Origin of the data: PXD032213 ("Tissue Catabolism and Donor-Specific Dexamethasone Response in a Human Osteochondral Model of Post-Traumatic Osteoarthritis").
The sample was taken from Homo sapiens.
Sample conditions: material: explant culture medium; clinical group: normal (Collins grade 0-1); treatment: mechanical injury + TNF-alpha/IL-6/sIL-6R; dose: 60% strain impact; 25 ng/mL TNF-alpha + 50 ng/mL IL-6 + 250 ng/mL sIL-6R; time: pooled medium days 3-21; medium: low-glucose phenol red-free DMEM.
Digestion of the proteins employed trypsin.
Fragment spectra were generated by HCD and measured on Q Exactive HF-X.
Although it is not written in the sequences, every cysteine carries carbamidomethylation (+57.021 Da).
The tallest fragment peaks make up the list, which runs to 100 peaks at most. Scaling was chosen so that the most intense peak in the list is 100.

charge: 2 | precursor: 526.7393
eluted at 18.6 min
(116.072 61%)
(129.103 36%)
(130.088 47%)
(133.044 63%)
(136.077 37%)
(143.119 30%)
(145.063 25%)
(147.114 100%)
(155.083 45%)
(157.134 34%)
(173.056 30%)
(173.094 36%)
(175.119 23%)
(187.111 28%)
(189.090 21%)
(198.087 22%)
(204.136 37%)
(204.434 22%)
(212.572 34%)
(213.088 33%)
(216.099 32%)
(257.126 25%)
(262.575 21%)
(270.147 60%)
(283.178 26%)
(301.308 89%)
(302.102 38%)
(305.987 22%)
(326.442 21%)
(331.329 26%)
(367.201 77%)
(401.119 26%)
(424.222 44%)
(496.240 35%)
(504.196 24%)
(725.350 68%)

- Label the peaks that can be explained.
  367.201  y_4
116.072  y_1
270.147  y_3
155.083  y_2-H2O
424.222  y_5
302.102  b_3
173.094  y_2
173.056  b_2
145.063  a_2
257.126  int. GAQ

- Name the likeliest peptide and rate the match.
  DGEAGAQGPPGP
Match probability: 0.99